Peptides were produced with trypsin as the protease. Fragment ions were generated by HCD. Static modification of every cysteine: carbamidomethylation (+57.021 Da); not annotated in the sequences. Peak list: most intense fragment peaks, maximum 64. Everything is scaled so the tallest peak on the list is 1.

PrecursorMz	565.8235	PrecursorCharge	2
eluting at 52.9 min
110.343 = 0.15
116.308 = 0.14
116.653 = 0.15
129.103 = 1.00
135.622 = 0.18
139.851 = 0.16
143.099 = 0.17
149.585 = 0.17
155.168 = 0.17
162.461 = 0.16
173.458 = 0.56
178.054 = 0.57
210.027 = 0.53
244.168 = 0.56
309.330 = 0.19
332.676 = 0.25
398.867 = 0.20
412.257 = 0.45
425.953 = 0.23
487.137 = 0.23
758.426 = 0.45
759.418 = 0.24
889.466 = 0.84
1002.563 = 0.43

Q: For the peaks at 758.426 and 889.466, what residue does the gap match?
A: Taking the difference yields 131.040, in agreement with methionine (M), residue mass 131.040.

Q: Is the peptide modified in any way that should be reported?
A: Modifications to report: none.

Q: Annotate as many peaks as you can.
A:
129.103,y(1)-H2O
244.168,y(2)
412.257,y(4)
758.426,y(7)
889.466,y(8)

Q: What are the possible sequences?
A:
  KLMAFQPAPK, near certain, 99%